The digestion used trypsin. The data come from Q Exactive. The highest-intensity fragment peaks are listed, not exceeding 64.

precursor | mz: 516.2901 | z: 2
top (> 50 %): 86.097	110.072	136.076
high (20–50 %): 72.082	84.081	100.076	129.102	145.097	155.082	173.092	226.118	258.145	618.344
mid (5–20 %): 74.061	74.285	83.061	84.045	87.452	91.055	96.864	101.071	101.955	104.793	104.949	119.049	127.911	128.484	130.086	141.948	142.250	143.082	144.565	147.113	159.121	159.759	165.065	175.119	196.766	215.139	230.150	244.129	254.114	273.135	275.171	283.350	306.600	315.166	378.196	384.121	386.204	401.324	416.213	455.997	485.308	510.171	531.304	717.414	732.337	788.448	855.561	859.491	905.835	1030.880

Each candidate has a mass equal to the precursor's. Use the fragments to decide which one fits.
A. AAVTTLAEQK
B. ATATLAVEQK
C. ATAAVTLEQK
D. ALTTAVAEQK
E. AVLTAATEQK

C fits best. Count of matched b and y ions: 3 for A, 6 for B, 9 for C, 2 for D and 2 for E.

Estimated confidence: 0.99
Explained peaks: 72.082 (Imm-V), 74.061 (Imm-T), 84.045 (Imm-E-H2O), 84.081 (Imm-K-NH3), 86.097 (Imm-L/I), 101.071 (Imm-Q), 129.102 (y1-H2O), 130.086 (y1-NH3), 143.082 (internal AA), 145.097 (a2), 147.113 (y1), 155.082 (b2-H2O), 173.092 (b2), 215.139 (internal TL), 226.118 (b3-H2O), 244.129 (b3), 258.145 (y2-NH3), 275.171 (y2), 315.166 (b4), 386.204 (y3-H2O), 618.344 (y5), 717.414 (y6), 788.448 (y7), 859.491 (y8)